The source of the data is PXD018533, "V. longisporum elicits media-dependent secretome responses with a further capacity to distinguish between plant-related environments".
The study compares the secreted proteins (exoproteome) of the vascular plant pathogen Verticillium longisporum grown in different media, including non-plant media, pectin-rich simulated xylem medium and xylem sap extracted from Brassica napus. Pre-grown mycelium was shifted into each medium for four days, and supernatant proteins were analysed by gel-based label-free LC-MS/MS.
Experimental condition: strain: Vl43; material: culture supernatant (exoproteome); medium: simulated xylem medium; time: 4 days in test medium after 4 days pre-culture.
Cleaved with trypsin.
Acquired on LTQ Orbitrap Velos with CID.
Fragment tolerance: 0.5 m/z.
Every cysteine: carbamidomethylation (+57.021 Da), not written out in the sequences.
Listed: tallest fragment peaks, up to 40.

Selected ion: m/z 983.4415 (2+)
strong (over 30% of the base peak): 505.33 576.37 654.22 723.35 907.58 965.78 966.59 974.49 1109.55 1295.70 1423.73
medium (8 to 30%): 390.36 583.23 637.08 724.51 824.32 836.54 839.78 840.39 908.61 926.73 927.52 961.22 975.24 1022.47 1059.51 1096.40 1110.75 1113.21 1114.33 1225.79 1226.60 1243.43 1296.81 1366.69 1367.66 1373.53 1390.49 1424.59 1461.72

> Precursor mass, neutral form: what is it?
1964.868 Da, i.e. (m/z − 1.00728) × 2.

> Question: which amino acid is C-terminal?
R, that is, arginine.

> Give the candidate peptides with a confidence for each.
QNNWGAWSDALFADNTR
Probability correct: 0.99

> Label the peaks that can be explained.
parent-H2O++ at 974.49, y6 at 723.35, y10 at 1109.55, y11 at 1295.70, y5 at 576.37, y13 at 1423.73, y8 at 907.58, y4 at 505.33, b7-NH3 at 840.39, y7 at 836.54, b11-NH3 at 1226.60, y3 at 390.36, y6 isotope at 724.51, y9 at 1022.47, b5-NH3 at 583.23, y10 isotope at 1110.75, y13 isotope at 1424.59, y8 isotope at 908.61, b9 at 1059.51, y11 isotope at 1296.81, b13 at 1461.72, y12 at 1366.69

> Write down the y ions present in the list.
y3, y4, y5, y6, y7, y8, y9, y10, y11, y12 and y13.

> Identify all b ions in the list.
b9 and b13.

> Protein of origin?
Lysine-specific metallo-endopeptidase domain-containing protein (BN1708_006452, A0A0G4LEY1), residues 229 to 245.

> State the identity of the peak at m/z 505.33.
The peak at m/z 505.33 belongs to y4, i.e. the last 4 residues (DNTR), charge 1+.